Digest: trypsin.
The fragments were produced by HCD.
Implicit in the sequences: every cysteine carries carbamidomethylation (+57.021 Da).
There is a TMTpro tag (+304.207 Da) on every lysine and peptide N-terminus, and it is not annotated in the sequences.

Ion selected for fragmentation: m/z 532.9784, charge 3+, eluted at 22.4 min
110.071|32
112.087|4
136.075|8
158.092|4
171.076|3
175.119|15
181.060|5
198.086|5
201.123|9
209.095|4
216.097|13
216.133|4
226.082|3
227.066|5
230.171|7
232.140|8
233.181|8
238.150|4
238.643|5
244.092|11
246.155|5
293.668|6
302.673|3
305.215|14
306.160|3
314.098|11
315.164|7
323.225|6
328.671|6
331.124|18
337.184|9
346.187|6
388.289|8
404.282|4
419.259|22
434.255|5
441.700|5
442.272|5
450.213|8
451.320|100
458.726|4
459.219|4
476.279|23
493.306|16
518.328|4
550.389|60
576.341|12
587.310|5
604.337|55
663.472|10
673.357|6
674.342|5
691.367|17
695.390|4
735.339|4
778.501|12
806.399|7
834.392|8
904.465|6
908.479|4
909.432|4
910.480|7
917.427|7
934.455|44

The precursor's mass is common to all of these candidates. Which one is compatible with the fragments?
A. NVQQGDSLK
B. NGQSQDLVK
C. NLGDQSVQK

B - NGQSQDLVK. Looking at matched b and y ions, we get 4 for A, 9 for B and 2 for C.

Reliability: 0.99
Matched peaks:
451.320 → y1
550.389 → y2
663.472 → y3
778.501 → y4
419.259 → b1
476.279 → b2
604.337 → b3
691.367 → b4
934.455 → b6
587.310 → b3-NH3
673.357 → b4-H2O
674.342 → b4-NH3
917.427 → b6-NH3
576.341 → a3
198.086 → int(QS-H2O)
216.097 → int(QS)
244.092 → int(QD)
331.124 → int(SQD)
305.215 → tag ion